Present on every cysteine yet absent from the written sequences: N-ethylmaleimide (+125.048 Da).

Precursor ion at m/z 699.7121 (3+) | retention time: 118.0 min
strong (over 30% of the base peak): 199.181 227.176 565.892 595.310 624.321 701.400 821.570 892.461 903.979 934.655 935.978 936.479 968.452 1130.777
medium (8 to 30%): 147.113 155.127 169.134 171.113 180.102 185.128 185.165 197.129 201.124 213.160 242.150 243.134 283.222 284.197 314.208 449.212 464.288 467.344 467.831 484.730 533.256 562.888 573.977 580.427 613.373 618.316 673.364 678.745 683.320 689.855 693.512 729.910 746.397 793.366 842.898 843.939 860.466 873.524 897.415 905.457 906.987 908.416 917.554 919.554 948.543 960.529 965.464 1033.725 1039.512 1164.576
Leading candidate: LLSPCLHM[+15.9949]LPHLHFGLK
How sure: 0.99
Mods: oxidation on M8
Formula: C98H153N25O22S2
Share of listed intensity explained: 40%
Bond coverage: 8 of 16
Precursor neutral mass: 2096.114 Da
Labelled peaks:
199.181: a2
936.479: y15++ isotope
595.310: y14+++
227.176: b2
935.978: y15++
892.461: y14++
624.321: y15+++
903.979: y15-CH4SO++
948.543: y8
147.113: y1
843.939: y13++
860.466: y14-CH4SO++
314.208: b3
673.364: y11++
464.288: y4
729.910: y12++

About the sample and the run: The material is from Drosophila melanogaster. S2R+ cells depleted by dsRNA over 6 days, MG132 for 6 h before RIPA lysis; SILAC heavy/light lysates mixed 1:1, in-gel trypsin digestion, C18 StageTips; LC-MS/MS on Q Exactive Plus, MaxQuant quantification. Conditions of this sample: strain: S2R+; material: cells; silac mix: Hakai knockdown (heavy) vs lacZ control knockdown (light), forward. Proteins were digested with trypsin. Setup: Q Exactive Plus, HCD.